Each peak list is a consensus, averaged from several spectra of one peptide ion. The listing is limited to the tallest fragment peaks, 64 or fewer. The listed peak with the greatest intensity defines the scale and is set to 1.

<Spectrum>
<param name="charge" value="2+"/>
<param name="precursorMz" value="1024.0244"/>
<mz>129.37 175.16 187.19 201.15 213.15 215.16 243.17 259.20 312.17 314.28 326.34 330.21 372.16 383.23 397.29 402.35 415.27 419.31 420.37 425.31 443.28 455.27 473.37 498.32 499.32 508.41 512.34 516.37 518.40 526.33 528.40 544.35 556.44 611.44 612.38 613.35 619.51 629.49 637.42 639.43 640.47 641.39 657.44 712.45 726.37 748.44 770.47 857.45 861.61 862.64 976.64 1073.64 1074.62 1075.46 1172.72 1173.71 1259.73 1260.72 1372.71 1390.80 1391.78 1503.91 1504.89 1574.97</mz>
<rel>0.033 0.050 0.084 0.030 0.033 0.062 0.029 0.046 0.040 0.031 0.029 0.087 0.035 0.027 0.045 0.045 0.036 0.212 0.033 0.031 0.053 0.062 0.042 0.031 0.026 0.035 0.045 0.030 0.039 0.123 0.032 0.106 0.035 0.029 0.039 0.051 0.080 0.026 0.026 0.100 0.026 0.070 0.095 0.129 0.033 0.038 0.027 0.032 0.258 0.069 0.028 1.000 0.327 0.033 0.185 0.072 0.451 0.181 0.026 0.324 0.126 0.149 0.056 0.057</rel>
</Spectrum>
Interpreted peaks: 175.16 is y_1; 419.31 is y_3; 518.40 is y_4; 619.51 is y_5; 748.44 is y_6; 861.61 is y_7; 976.64 is y_8; 1073.64 is y_9; 1172.72 is y_10; 1259.73 is y_11; 1390.80 is y_12; 1503.91 is y_13; 1574.97 is y_14; 215.16 is b_2; 473.37 is b_4; 544.35 is b_5; 657.44 is b_6; 402.35 is y_3-NH3; 528.40 is y_9-H2O++; 1372.71 is y_12-H2O; 326.34 is b_3-H2O; 455.27 is b_4-H2O; 526.33 is b_5-H2O; 639.43 is b_6-H2O; 770.47 is b_7-H2O; 857.45 is b_8-H2O; 187.19 is a_2; 516.37 is a_5; 629.49 is a_6; 420.37 is y_3 isotope; 640.47 is b_6-H2O isotope; 862.64 is y_7 isotope; 1074.62 is y_9 isotope; 1173.71 is y_10 isotope; 1260.72 is y_11 isotope; 1391.78 is y_12 isotope; 1504.89 is y_13 isotope
Potential peptides:
1. TLEEALMSVPDLETVPFR (near certain)
PTMs: none | Calculated mass: 2046.0343 Da

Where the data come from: The sample under study is from Zea mays. Fragmentation was carried out by HCD. Fragment tolerance: 0.5 m/z.